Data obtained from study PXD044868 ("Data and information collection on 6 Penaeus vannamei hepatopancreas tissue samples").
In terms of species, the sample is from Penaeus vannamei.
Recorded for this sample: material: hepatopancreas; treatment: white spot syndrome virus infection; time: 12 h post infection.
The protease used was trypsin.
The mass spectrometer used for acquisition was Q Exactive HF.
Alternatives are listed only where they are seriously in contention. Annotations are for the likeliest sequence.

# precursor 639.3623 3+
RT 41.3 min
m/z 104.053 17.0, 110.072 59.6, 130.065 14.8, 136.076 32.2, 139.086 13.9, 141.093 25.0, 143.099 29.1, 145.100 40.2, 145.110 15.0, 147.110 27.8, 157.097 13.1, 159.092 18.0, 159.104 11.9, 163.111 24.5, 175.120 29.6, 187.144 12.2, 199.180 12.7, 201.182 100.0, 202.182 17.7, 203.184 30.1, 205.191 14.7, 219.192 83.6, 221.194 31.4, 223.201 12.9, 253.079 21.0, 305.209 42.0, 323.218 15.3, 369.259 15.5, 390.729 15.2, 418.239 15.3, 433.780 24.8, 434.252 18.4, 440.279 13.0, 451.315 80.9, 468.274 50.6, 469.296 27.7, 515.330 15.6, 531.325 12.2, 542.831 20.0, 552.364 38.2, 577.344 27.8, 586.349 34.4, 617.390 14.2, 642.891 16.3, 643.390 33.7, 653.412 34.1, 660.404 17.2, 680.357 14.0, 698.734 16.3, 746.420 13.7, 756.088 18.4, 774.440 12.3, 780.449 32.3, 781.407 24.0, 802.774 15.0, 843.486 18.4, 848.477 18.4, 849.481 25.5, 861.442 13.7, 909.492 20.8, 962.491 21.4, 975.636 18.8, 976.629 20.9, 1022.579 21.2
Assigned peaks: y1 at 175.120; y4 at 515.330; y5 at 643.390; y6 at 780.449; y6²⁺ at 390.729; y7 at 909.492; y8 at 1022.579; b1 at 468.274; b3 at 680.357; b4 at 781.407; a1 at 440.279; immonium H at 110.072; immonium Y at 136.076
Possible identities:
1) (+304.21)-YPDTILEHQIQVR	90%
Modifications: an iTRAQ 8-plex tag on the N-terminus
Calculated mass: 1915.0470 Da
Precursor mass error: +9.4 ppm
Matched intensity: 22%
Taxon: Penaeus vannamei